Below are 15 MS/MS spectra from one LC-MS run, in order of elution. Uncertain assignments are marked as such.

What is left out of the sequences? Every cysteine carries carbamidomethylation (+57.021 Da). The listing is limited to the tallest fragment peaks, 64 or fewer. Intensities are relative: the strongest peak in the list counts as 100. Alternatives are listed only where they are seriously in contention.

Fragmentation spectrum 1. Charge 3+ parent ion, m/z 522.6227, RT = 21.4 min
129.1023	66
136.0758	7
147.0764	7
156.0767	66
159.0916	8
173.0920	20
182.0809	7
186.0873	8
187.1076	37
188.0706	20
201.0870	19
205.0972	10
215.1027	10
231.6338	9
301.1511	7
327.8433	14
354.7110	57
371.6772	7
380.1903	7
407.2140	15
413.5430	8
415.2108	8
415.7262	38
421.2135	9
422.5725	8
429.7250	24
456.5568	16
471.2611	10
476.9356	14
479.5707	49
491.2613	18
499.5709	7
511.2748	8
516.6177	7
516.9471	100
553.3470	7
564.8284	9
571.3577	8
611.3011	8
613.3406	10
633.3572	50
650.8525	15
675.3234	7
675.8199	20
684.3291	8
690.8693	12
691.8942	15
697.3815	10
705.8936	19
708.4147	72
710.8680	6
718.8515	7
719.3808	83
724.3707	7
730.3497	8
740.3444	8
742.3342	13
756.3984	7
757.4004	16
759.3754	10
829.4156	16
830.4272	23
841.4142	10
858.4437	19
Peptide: KGDSRSAGVPSRVIH (prob. 90%)
Peak labels: precursor-NH3+++ (516.9471), y_14++ (719.3808), y_6+ (708.4147), y_1+ (156.0767), y_6++ (354.7110), y_12++ (633.3572), b_9++ (429.7250), b_14++ (705.8936), b_9+ (858.4437), y_13++ (690.8693), b_8+ (759.3754), b_9-NH3+ (841.4142), b_14-NH3++ (697.3815), b_9-NH3++ (421.2135), y_12+++ (422.5725), b_8++ (380.1903), b_8-NH3++ (371.6772), precursor-H2O+++ (516.6177), b_3+ (301.1511), int. PSRVI (553.3470), y_14-NH3++ (710.8680)

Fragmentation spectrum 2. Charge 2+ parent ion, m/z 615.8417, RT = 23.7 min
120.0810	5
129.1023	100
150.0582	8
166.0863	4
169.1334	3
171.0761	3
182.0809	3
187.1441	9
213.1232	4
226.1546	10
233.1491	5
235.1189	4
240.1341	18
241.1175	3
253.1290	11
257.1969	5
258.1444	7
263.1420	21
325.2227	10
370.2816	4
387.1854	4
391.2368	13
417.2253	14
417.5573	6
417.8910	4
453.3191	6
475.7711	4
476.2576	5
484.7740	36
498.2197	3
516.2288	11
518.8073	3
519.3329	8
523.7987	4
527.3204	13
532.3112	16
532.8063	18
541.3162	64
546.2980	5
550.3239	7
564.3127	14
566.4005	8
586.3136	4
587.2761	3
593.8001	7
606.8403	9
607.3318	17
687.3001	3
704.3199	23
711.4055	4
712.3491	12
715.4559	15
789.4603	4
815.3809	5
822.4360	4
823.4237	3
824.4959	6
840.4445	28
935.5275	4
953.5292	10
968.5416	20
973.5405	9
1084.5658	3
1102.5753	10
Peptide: KEEEPVKKIM (prob. 99%)
Peak labels: b_9++ (541.3162), b_8++ (484.7740), b_7+ (840.4445), y_2+ (263.1420), b_8+ (968.5416), b_2-H2O+ (240.1341), b_9-NH3++ (532.8063), precursor-NH3++ (607.3318), b_9-H2O++ (532.3112), y_6+ (715.4559), y_3+ (391.2368), b_6+ (712.3491), b_4+ (516.2288), y_9+ (1102.5753), int. PVK (325.2227), precursor-H2O++ (606.8403), y_8+ (973.5405), int. PVKKI (566.4005), y_4+ (519.3329), y_1+ (150.0582), b_2+ (258.1444), int. PVKK (453.3191), int. KK (257.1969), b_8-NH3++ (476.2576), b_8-H2O++ (475.7711), b_7-H2O+ (822.4360), b_3+ (387.1854), int. KKI (370.2816), b_4-H2O+ (498.2197), b_7-NH3+ (823.4237), b_2-NH3+ (241.1175), y_9-H2O+ (1084.5658)

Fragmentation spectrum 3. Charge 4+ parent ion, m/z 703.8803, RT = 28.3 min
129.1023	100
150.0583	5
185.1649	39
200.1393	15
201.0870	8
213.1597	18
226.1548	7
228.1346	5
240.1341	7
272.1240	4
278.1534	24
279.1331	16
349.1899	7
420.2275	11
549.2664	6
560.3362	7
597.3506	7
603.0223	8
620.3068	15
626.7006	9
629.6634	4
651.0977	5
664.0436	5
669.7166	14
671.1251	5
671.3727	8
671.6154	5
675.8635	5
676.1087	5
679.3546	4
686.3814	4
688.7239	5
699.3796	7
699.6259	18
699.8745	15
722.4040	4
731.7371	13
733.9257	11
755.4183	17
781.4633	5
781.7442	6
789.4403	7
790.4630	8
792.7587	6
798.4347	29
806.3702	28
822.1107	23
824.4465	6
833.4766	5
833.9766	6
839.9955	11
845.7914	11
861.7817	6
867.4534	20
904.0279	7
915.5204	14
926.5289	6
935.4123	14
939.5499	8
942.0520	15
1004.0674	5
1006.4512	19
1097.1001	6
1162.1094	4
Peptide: LVEKAKQEQRQKIVQAEGEAEAAKM (prob. 99%)
Peak labels: a_2+ (185.1649), b_21+++ (798.4347), y_8+ (806.3702), y_2+ (278.1534), b_22+++ (822.1107), y_23+++ (867.4534), y_10+ (1006.4512), precursor-NH3++++ (699.6259), b_2+ (213.1597), b_20+++ (755.4183), int. KA (200.1393), precursor-NH3++++ 13C (699.8745), y_6+ (620.3068), b_17+++ (669.7166), y_9+ (935.4123), b_19+++ (731.7371), b_14++ (839.9955), y_4+ (420.2275), b_12++ (733.9257), b_23+++ (845.7914), b_16+++ (626.7006), b_13++ (790.4630), int. AE (201.0870), b_15+++ (603.0223), b_16++ (939.5499), y_3+ (349.1899), b_15++ (904.0279), precursor-H2O++++ (699.3796), b_14+++ (560.3362), y_22+++ (824.4465), y_5+ (549.2664), y_21+++ (781.7442), b_8+ (926.5289), b_19++ (1097.1001), b_17++ (1004.0674), b_13-H2O++ (781.4633), y_1+ (150.0583), int. VQ (228.1346), b_18+++ (688.7239), y_17+++ (629.6634), int. AEA (272.1240)

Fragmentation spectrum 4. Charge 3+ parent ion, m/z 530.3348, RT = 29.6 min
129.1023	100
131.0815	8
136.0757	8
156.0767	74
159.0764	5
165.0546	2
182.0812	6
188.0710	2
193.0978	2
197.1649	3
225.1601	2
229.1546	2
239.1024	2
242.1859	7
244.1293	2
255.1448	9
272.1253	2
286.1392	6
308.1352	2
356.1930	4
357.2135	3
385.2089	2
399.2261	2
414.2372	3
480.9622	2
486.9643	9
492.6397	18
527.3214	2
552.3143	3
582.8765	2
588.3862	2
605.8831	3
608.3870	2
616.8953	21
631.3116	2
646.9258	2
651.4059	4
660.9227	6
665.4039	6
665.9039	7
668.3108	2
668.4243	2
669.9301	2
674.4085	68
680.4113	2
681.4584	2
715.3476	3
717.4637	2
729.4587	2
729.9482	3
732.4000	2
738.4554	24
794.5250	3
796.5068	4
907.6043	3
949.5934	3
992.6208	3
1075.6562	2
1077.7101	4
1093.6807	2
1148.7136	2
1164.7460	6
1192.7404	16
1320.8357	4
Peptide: IKDGLIIRKPVTVH (prob. 99%)
Peak labels: y_1+ (156.0767), y_12++ (674.4085), y_13++ (738.4554), y_11++ (616.8953), y_13+++ (492.6397), y_2+ (255.1448), b_2+ (242.1859), y_12-H2O++ 13C (665.9039), y_12-H2O++ (665.4039), int. DGL (286.1392), y_3+ (356.1930), b_3+ (357.2135), y_5+ (552.3143), y_13-NH3++ (729.9482), b_4+ (414.2372), y_8+ (949.5934), b_13++ (717.4637), y_6+ (680.4113), y_11-NH3++ (608.3870), b_2-NH3+ (225.1601), y_10++ (588.3862), b_5+ (527.3214), int. DGLI (399.2261), int. KD (244.1293)

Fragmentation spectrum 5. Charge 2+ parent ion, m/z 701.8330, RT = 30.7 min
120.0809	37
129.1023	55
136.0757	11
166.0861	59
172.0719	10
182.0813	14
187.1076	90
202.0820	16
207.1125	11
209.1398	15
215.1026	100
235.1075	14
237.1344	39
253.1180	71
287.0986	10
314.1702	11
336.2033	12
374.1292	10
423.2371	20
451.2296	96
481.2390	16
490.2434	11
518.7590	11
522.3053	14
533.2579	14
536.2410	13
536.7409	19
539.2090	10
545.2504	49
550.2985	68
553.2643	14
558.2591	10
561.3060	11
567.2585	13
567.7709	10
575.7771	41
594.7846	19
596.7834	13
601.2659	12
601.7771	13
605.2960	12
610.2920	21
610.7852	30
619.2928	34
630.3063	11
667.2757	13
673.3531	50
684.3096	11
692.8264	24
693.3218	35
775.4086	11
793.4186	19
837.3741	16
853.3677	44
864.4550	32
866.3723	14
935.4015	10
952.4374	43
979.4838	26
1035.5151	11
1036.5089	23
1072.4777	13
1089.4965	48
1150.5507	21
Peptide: DVVHVKDAN[Deamidated]GNSF (prob. 99%)
Peak labels: b_2+ (215.1026), b_4+ (451.2296), a_2+ (187.1076), y_2+ (253.1180), b_5+ (550.2985), y_1+ (166.0861), y_10++ (545.2504), y_10+ (1089.4965), y_8+ (853.3677), y_9+ (952.4374), b_11++ (575.7771), int. VH (237.1344), imm F (120.0809), precursor-NH3++ (693.3218), b_12++ (619.2928), b_8+ (864.4550), b_12-NH3++ (610.7852), b_9+ (979.4838), precursor-H2O++ (692.8264), b_10+ (1036.5089), b_11+ (1150.5507), b_12-H2O++ (610.2920), a_4+ (423.2371), y_11++ (594.7846), b_7+ (793.4186), y_10-NH3++ (536.7409), b_9-H2O++ (481.2390), int. NS (202.0820), int. VH-CO (209.1398), a_5+ (522.3053), y_2-H2O+ (235.1075), y_10-H2O++ (536.2410), b_11-NH3++ (567.2585), y_10-NH3+ (1072.4777), int. VVH (336.2033), b_7-H2O+ (775.4086), b_10++ (518.7590), b_3+ (314.1702), b_9++ (490.2434), int. N[Deamidated]GN (287.0986), y_5+ (539.2090), int. N[Deamidated]GNS (374.1292), y_9-NH3+ (935.4015), int. GN (172.0719)

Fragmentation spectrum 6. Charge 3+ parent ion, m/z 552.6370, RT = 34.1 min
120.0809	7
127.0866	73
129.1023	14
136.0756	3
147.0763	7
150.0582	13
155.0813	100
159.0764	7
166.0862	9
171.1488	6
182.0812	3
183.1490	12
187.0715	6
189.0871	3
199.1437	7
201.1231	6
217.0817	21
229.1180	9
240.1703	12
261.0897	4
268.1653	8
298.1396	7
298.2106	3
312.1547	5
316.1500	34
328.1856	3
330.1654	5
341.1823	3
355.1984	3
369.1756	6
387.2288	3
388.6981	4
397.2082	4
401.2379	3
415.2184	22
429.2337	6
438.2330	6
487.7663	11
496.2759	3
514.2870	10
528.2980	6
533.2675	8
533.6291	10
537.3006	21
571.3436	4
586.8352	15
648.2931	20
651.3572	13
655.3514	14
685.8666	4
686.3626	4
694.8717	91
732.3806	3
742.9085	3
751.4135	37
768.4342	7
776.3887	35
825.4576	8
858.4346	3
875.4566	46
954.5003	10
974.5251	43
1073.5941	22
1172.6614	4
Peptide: GPISEVVVVKDRETQ (prob. 99%)
Peak labels: b_2+ (155.0813), y_12++ (694.8717), a_2+ (127.0866), y_7+ (875.4566), y_8+ (974.5251), y_13++ (751.4135), y_6+ (776.3887), int. SEV (316.1500), int. SEVV (415.2184), y_9+ (1073.5941), int. SE (217.0817), y_9++ (537.3006), y_5+ (648.2931), y_10++ (586.8352), y_11++ (651.3572), a_3+ (240.1703), y_8++ (487.7663), y_14+++ (533.6291), int. EV (229.1180), y_4+ (533.2675), b_3+ (268.1653), int. SEV-H2O (298.1396), int. VV (199.1437), y_1+ (147.0763), int. VV-CO (171.1488), int. IS (201.1231), int. ISEV (429.2337), y_9-H2O++ (528.2980), y_7++ (438.2330), int. ISE-H2O (312.1547), int. ISE (330.1654), y_10+ (1172.6614), y_12-NH3++ (686.3626), y_12-H2O++ (685.8666), y_6++ (388.6981), int. SE-CO (189.0871), b_4+ (355.1984), y_7-NH3+ (858.4346), int. VVV (298.2106), int. EVV (328.1856)

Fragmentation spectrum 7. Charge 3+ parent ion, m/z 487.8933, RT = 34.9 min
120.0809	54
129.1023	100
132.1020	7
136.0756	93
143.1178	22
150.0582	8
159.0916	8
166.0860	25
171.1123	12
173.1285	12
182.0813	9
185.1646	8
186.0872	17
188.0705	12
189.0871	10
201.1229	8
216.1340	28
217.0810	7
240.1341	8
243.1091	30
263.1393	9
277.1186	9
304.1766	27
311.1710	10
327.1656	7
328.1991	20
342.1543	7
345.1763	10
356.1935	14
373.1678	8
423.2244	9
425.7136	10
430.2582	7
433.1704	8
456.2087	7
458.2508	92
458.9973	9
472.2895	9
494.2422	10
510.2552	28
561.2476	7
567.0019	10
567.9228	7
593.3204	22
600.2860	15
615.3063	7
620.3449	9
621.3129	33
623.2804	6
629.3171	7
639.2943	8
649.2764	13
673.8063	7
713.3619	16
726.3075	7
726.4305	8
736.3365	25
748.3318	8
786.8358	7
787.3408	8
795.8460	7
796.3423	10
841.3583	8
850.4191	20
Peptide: RFPGYDSESKEF (prob. 99%)
Peak labels: imm Y (136.0756), b_4+ (458.2508), imm F (120.0809), b_5+ (621.3129), y_4+ (510.2552), b_2+ (304.1766), b_6+ (736.3365), y_1+ (166.0860), a_5+ (593.3204), int. ESK (345.1763), y_2-H2O+ (277.1186), y_3+ (423.2244), int. PGYD (433.1704), y_5+ (639.2943), y_7+ (841.3583), a_4+ (430.2582), int. ESK-H2O (327.1656)

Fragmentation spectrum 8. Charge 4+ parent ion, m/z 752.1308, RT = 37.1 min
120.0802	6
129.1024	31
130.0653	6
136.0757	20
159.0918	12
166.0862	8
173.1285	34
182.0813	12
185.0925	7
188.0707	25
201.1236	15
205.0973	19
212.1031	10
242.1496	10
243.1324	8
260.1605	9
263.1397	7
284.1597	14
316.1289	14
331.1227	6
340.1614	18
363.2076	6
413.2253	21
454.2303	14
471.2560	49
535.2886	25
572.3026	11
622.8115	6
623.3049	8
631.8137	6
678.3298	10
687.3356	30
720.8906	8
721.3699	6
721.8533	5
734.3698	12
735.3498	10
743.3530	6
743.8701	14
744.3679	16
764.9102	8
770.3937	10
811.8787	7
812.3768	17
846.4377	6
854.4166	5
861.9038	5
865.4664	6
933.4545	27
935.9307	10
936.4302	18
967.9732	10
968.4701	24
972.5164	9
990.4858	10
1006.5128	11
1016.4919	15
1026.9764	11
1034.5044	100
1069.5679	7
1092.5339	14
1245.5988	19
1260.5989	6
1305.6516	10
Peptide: LDKETGKPKGDATVSYEDPPTAKAAVEW at M+2 (prob. 60%)
Peak labels: y_10++ (535.2886), b_18++ 13C (968.4701), imm Y (136.0757), y_1+ (205.0973), b_19++ (1016.4919), a_2+ (201.1236), y_2-H2O+ (316.1289), imm W (159.0918), b_18++ (967.9732), y_9+ (972.5164), b_14++ (720.8906), y_10+ (1069.5679)

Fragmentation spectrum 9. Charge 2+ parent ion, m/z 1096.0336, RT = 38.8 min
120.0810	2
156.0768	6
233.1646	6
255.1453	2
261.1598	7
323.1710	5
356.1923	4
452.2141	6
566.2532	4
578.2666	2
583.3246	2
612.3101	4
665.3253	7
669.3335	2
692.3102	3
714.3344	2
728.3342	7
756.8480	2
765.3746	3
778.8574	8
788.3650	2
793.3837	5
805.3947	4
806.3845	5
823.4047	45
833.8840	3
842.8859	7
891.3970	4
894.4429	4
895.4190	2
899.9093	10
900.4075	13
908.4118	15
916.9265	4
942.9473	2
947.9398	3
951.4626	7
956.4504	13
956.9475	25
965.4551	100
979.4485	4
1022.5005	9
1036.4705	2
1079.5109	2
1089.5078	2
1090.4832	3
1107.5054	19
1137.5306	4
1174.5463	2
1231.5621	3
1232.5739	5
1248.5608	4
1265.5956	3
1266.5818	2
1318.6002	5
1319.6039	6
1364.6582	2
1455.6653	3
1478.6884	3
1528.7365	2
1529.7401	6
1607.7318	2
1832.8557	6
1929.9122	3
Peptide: LFPPQENVQDAGAPGGHTQNL at M+1 (prob. 99%)
Peak labels: y_19++ (965.4551), y_8+ (823.4047), y_19-NH3++ (956.9475), y_18-NH3++ (908.4118), y_19-H2O++ (956.4504), y_11+ (1022.5005), b_2+ (261.1598), y_10+ (951.4626), int. PPQENV (665.3253), int. PPQE (452.2141), y_18+ (1832.8557), a_2+ (233.1646), int. PPQ (323.1710), y_8-NH3+ (806.3845), y_9+ (894.4429), y_8-H2O+ (805.3947), y_3-H2O+ (356.1923), y_12+ (1137.5306), y_18++ (916.9265), y_13-NH3+ (1248.5608), y_5+ (612.3101), int. PPQEN (566.2532), y_15+ (1478.6884), y_13+ (1265.5956), y_19+ (1929.9122), y_6+ (669.3335), imm F (120.0810), y_16+ (1607.7318), int. PGGHTQ (578.2666), y_14+ (1364.6582), b_5+ (583.3246)

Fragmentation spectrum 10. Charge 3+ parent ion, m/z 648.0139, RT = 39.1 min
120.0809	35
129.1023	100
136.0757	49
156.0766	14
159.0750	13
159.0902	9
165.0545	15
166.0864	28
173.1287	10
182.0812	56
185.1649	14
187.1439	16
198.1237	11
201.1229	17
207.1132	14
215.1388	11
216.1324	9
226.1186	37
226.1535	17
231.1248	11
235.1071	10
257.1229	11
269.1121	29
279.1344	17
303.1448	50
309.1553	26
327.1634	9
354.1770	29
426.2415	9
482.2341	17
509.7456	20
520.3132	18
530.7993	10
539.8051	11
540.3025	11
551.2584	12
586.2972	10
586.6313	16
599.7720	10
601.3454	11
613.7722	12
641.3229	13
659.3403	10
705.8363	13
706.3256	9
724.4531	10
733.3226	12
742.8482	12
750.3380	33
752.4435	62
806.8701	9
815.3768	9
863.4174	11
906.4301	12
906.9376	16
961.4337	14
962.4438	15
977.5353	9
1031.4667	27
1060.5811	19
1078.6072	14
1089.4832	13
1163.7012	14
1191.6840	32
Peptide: ASQPRLVPQTIPQQQSY at M+1 (prob. 90%)
Peak labels: b_7+ (752.4435), y_1+ (182.0812), imm Y (136.0757), y_6+ (750.3380), b_11+ (1191.6840), int. PQQ (354.1770), y_2+ (269.1121), int. PQT-H2O (309.1553), b_10-H2O+ (1060.5811), int. PQQQ (482.2341), b_10+ (1078.6072), b_2+ (159.0750), y_6-NH3+ (733.3226), b_10++ 13C (540.3025), y_7+ (863.4174), b_10++ (539.8051), b_10-H2O++ (530.7993), b_9+ (977.5353), int. PQT (327.1634)

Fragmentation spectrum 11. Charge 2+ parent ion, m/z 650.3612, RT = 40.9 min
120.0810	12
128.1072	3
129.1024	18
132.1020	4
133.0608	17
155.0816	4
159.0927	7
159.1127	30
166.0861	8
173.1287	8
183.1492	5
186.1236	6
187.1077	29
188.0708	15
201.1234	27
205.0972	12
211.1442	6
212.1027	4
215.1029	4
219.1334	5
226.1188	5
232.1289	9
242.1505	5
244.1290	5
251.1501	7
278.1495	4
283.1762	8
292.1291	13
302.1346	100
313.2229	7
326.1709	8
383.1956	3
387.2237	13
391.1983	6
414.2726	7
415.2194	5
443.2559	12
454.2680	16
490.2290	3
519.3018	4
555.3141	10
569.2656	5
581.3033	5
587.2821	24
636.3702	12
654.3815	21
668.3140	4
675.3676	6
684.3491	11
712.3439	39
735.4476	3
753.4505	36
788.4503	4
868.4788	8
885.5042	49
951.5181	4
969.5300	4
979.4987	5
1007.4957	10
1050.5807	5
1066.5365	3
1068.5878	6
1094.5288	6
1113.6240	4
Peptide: SVDIPLDKTVVN (prob. 99%)
Peak labels: b_3+ (302.1346), y_8+ (885.5042), a_2+ (159.1127), b_2+ (187.1077), int. PLDKTV (654.3815), y_1+ (133.0608), int. PLDK (454.2680), a_4+ (387.2237), y_8++ (443.2559), int. PLDKT (555.3141), y_2+ (232.1289), b_8+ (868.4788), int. DIP (326.1709), b_10+ (1068.5878), y_6+ (675.3676), b_10-H2O+ (1050.5807), b_4+ (415.2194), y_2-NH3+ (215.1029), b_9-H2O+ (951.5181), y_10+ (1113.6240), y_7+ (788.4503), b_9+ (969.5300)

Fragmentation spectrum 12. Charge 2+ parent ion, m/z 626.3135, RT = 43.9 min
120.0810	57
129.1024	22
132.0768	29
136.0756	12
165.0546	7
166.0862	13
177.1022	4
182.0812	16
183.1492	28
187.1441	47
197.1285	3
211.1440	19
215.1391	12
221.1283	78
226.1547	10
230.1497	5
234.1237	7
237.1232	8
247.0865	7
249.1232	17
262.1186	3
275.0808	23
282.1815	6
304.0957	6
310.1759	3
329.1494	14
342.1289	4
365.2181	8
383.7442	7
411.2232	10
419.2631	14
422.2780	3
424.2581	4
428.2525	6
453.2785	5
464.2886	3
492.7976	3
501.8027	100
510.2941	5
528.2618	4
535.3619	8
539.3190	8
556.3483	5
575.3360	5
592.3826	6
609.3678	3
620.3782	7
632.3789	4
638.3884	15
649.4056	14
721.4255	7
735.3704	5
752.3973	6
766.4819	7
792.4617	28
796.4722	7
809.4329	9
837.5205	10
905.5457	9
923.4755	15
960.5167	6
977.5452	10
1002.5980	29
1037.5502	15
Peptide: NCPKPVLNFY (prob. 90%)
Peak labels: imm F (120.0810), b_2+ (275.0808), y_1+ (182.0812), b_8+ (923.4755), y_2+ (329.1494), int. PKPVLN (649.4056), imm Y (136.0756), y_8+ (977.5452), b_7+ (809.4329), int. PKPVL (535.3619), a_2+ (247.0865), y_8-NH3+ (960.5167), y_6+ (752.3973), y_6-NH3+ (735.3704), int. PVLN (424.2581), int. PKPV (422.2780)

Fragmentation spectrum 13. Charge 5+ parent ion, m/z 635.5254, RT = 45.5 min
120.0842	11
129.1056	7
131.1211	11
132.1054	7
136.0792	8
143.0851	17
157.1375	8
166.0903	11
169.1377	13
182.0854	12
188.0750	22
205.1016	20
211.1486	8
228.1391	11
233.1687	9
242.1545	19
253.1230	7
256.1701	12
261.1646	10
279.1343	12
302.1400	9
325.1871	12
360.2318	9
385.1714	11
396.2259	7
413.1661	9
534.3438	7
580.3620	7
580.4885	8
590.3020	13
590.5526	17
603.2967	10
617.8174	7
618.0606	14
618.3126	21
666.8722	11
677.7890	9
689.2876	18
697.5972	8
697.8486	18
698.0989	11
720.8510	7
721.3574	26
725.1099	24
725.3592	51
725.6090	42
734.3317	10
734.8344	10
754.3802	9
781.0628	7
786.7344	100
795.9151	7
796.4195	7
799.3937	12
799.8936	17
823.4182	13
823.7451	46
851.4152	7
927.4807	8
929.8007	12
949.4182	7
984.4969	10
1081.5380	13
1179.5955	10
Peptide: AALQSDVQPVGHDYVEEVRNDEGKVIRF at M+3 (prob. 90%)
Peak labels: y_20+++ (786.7344), y_18+++ (721.3574), y_18++ (1081.5380), b_3+ (256.1701), y_24+++ (929.8007), int. VQP (325.1871), y_11++ (666.8722), y_20++ (1179.5955), y_16++ (984.4969), y_6++ (360.2318), y_19+++ (754.3802), y_13++ 13C (796.4195), y_4+ (534.3438), y_13++ (795.9151)

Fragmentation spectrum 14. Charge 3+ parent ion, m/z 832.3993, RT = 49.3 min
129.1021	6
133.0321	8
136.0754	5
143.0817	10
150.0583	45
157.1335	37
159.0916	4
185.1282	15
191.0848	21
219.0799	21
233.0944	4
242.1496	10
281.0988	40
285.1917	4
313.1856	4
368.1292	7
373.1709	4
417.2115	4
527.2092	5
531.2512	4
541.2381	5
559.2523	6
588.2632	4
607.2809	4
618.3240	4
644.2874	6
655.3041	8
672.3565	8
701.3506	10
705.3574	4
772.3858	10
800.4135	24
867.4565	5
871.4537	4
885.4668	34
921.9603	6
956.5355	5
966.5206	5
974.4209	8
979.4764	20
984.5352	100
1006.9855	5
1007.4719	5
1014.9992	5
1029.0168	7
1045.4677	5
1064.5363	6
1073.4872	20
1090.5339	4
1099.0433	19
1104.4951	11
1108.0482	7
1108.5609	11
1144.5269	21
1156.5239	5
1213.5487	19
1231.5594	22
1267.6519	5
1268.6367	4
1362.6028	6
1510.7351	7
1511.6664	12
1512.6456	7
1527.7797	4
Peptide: AIGASEDKLVPADNEKGFDVASMM (prob. 99%)
Peak labels: b_10+ (984.5352), y_1+ (150.0583), y_2+ (281.0988), a_2+ (157.1335), b_9+ (885.4668), int. SM-CO (191.0848), int. SM (219.0799), b_19++ (979.4764), b_22-H2O++ (1099.0433), b_2+ (185.1282), b_3+ (242.1496), b_8+ (772.3858), int. PADNEK (655.3041), b_20++ (1029.0168), b_22++ (1108.0482), y_3+ (368.1292), b_15+ (1510.7351), b_21++ (1064.5363), b_18++ (921.9603), b_7+ (644.2874), b_9-H2O+ (867.4565), b_13+ (1267.6519), int. PADNE (527.2092), b_10-H2O+ (966.5206), a_10+ (956.5355), int. EDK (373.1709), b_4+ (313.1856), a_4+ (285.1917)

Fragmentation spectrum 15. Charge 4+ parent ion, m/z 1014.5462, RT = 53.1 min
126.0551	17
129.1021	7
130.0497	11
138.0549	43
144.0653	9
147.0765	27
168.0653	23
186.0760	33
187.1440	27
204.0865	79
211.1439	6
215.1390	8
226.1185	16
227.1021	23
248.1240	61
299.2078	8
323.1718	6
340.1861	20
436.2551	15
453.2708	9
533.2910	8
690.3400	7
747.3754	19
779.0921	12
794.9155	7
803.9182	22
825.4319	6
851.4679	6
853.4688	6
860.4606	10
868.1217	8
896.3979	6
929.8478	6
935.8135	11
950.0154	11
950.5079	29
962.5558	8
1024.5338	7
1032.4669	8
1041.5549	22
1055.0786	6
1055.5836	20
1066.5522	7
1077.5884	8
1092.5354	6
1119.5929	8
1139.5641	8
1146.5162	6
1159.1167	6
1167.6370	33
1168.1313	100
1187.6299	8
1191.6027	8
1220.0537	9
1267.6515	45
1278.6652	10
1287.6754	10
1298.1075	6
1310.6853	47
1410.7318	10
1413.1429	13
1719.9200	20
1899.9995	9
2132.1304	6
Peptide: KGIPLATGDTSPEPELLPGAPLPPPKEVIN[Deamidated]GNIKTVTEY at M+1 (prob. 85%) or KGIPLATGDTSPEPELLPGAPLPPPKEVINGN[Deamidated]IKTVTEY at M+1 (prob. 5%)
Peak labels under the best match: y_22++ (1168.1313), b_13+ (1267.6515), y_17++ (950.5079), b_16++ (803.9182), b_11+ (1041.5549), y_19++ (1055.5836), int. PEL (340.1861), b_17+ (1719.9200), b_15++ (747.3754), int. PGA (226.1185), int. PGAPL (436.2551), y_22+++ (779.0921), b_17++ (860.4606), y_17+ (1899.9995), int. PELL (453.2708), b_3+ (299.2078), y_10+ (1139.5641), y_21++ (1119.5929), y_9+ (1024.5338), b_16-H2O++ (794.9155), y_22-H2O++ (1159.1167), y_26+++ (929.8478), int. PGAP (323.1718), b_17-H2O++ (851.4679), b_9+ (853.4688)

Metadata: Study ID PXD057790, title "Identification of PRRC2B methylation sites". The sample was prepared from Homo sapiens. Sample details: strain: HEK 293T; extract: chymotrypsin digest. Proteolysis: chymotrypsin. MS2 spectra: HCD, acquired on Q Exactive.